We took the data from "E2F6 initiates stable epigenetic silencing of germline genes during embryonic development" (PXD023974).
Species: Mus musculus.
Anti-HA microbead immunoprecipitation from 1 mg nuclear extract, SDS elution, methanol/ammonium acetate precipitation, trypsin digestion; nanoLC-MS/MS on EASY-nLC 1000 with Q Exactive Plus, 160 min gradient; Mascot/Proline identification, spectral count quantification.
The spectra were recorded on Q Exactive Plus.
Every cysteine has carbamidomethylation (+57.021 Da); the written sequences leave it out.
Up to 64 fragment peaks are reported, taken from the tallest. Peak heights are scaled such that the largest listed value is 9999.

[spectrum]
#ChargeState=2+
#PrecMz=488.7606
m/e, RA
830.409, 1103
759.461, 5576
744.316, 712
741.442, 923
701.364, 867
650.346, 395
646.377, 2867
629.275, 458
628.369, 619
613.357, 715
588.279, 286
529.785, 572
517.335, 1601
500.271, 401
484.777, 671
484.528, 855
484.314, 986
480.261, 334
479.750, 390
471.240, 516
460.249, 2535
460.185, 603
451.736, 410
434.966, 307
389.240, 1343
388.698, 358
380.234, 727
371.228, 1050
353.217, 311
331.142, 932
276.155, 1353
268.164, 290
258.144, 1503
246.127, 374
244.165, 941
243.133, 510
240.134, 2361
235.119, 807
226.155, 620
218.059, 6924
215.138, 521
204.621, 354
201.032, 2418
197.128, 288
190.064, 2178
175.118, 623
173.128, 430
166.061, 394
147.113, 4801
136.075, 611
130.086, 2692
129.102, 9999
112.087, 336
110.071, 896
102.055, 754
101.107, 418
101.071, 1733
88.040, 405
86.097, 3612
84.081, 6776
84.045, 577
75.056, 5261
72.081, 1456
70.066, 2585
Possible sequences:
#1 GCLEKIEK, 0.99
Calculated monoisotopic mass: 975.5059 Da | Precursor error: +0.7 ppm | Matched intensity: 69% | Cleavages seen: 7 of 7 | Protein: Poly [ADP-ribose] polymerase 1 (Parp1, P11103) | Location: 127-134 | Protein's organism: Mus musculus
Fragment annotation: 84.045 [imm(E-H2O)] | 84.081 [imm(K-NH3)] | 86.097 [imm(L/I)] | 101.107 [imm(K)] | 102.055 [imm(E)] | 129.102 [y1-H2O] | 130.086 [y1-NH3] | 147.113 [y1] | 190.064 [a2] | 215.138 [internal-LE-CO] | 218.059 [b2] | 243.133 [internal-LE] | 258.144 [y2-H2O] | 276.155 [y2] | 331.142 [b3] | 371.228 [y3-H2O] | 380.234 [y6²⁺] | 389.240 [y3] | 451.736 [y7-NH3²⁺] | 460.185 [b4] | 460.249 [y7²⁺] | 479.750 [precursor-H2O²⁺] | 484.314 [internal-LEKI] | 500.271 [internal-EKIE] | 517.335 [y4] | 588.279 [b5] | 628.369 [y5-H2O] | 646.377 [y5] | 701.364 [b6] | 741.442 [y6-H2O] | 759.461 [y6] | 830.409 [b7]